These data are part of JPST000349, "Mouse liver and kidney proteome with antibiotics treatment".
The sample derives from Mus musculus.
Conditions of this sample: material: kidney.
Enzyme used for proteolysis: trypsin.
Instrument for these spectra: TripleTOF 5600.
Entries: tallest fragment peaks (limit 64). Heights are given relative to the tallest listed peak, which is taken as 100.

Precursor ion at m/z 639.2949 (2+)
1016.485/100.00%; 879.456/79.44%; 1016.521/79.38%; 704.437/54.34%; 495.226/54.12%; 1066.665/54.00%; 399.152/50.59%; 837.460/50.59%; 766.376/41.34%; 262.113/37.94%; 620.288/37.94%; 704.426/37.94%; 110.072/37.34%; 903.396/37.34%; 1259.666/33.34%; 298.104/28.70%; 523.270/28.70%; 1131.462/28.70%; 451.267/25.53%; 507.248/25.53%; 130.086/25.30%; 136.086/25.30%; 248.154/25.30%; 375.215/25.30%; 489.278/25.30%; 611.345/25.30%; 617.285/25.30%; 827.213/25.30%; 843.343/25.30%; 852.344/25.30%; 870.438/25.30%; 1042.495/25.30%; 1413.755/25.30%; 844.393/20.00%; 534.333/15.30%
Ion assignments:
110.072 imm H
130.086 y1-NH3
399.152 b3
495.226 int HLED
766.376 y6
879.456 y7
903.396 b7
1016.485 b8
1016.521 y8
Proposed sequence: TC[Carbamidomethyl]HLEDFLDK
Confidence: 0.90
Modified residues: carbamidomethylation on C2
Formula: C55H84N14O19S
Calculated mass: 1276.5758 Da
Share of listed intensity explained: 39%
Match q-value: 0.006
Protein's organism: Mus musculus
Measured neutral mass: 1276.575 Da